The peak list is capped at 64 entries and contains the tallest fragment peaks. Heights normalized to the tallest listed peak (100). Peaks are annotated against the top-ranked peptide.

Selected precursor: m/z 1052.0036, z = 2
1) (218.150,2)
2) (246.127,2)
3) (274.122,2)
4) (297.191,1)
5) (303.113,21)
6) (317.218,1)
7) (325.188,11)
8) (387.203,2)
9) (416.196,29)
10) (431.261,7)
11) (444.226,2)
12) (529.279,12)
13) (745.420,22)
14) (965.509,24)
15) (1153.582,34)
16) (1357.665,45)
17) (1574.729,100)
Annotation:
218.15	y(2) +AK
317.22	y(3) +V
431.26	y(4) +N
745.42	y(8)
965.51	y(10) +GY
1153.58	y(12) +ST
1357.67	y(14) +GF
1574.73	y(16) +GC[+57.0215]
303.11	b(2) +[+43.0058]-VC[+57.0215]
416.20	b(3) +L
529.28	b(4) +I
246.13	internal-C[+57.0215]L-CO
274.12	internal-C[+57.0215]L
444.23	internal-C[+57.0215]LIG
Peptide call: [+43.0058]-VC[+57.0215]LIGC[+57.0215]GFSTGYGSAVNVAK (high, 85%); or anything else (very low, 15%)
Mods: carbamylation on the N-terminus, carbamidomethylation on C2 and carbamidomethylation on C6; Share of listed intensity explained: 96%; Residues the ladder does not order: V1-C2, G5-C6, G7-F8, S9-T10, G11-Y12, G13-V16, A19-K20

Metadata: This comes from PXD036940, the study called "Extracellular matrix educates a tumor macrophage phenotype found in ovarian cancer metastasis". The sample was taken from Homo sapiens. Decellularized tissue sections; ECM enriched, solubilized in 8 M urea, reduced, alkylated, Lys-C and trypsin digested; label-free nanoUPLC-MS/MS (Orbitrap), Mascot search. Sample details: clinical group: ovarian cancer metastasis; extract: ECM enrichment, urea solubilization, trypsin digest. The proteins were cleaved with trypsin. Measurements were performed with Q Exactive as the instrument.